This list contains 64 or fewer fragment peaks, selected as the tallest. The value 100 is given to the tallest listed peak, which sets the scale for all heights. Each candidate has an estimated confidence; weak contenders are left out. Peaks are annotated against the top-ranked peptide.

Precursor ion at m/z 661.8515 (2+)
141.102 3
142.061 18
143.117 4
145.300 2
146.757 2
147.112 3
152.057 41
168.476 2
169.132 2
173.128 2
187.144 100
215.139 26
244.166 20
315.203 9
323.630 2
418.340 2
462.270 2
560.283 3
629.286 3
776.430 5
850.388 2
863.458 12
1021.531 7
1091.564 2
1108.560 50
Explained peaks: y1 147.112 | a2 187.144 | b2 215.139 | y2 244.166 | y3 315.203 | y4 462.270 | y7 776.430 | y8 863.458 | y10 1021.531 | y11 1108.560
Peptide: TLSGTSISNFAPK
Estimated confidence: secure, 99%
Precursor mass error: +0.5 ppm
Share of listed intensity explained: 72%
Backbone bonds with an ion: 8 of 12
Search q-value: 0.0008
Neutral mass: 1321.688 Da
Residues whose order the peaks leave open: T1-L2, G4-T5, I7-N9

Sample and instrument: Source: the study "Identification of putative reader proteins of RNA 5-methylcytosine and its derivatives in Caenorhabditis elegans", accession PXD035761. The sample originates from Caenorhabditis elegans. The sample: material: whole worm lysate, RNA bait pulldown; time: gravid adult; medium: NGM plates with E. coli HB101. The peptides come from proteins digested with trypsin. These spectra were measured on Q Exactive. Where isotope peaks gave a fragment's charge, it was converted to its singly charged m/z.